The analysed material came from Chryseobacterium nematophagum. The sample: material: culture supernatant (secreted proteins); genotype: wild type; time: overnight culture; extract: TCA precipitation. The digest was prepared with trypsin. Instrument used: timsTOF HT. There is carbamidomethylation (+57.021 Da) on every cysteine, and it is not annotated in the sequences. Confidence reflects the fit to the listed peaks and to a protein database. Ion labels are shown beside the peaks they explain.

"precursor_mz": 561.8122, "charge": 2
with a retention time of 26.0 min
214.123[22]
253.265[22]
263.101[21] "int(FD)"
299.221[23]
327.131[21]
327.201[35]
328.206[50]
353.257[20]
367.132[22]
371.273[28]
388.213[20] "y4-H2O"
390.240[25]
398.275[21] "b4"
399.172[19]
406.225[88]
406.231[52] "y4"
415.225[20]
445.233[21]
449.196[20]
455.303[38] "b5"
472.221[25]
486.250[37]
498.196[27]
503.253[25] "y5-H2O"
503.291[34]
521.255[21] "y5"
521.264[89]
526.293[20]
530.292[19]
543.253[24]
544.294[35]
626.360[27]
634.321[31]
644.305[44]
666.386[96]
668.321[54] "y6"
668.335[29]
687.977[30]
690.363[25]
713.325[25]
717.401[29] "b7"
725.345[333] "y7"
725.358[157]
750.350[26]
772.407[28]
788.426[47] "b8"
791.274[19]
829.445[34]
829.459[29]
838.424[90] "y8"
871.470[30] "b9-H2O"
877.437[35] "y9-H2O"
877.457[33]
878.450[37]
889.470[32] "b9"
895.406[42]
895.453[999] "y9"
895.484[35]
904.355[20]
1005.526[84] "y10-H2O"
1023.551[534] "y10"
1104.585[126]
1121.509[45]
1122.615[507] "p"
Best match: VKGLGFDATSK (confidence 99%)
Mods: none
Monoisotopic mass: 1121.6081 Da
Error: +1.6 ppm
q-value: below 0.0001
Observed mass: 1121.610 Da